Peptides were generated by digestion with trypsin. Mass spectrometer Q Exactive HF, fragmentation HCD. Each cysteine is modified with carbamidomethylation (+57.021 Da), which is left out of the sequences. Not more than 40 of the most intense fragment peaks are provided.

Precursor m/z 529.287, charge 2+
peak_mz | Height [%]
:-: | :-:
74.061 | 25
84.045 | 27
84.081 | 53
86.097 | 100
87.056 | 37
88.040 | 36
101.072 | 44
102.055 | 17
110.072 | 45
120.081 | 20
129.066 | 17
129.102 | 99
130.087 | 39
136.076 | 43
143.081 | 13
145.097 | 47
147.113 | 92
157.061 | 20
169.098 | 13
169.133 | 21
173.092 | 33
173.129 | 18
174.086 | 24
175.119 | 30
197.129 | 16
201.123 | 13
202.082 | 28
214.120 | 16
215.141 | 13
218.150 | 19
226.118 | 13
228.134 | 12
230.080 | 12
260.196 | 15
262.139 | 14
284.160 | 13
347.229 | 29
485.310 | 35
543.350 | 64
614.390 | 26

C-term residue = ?
That is lysine (K).

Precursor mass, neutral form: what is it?
1056.559 Da, found by subtracting 1.00728 from the m/z and multiplying the difference by 2.

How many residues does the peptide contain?
It has 10 residues.

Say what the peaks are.
86.097 immonium L/I, 129.102 y1-18, 147.113 y1, 543.350 y5, 84.081 immonium K-17, 101.072 immonium Q, 130.087 y1-17, 87.056 a1, 347.229 y3, 202.082 b2, 84.045 immonium Q-17, 614.390 y6, 174.086 a2, 260.196 y2, 284.160 int. PVS

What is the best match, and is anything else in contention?
NSNQAPVSLK - 99%

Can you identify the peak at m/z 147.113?
That peak, m/z 147.113, is y1: the last residue (K), charge 1+.

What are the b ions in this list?
b2.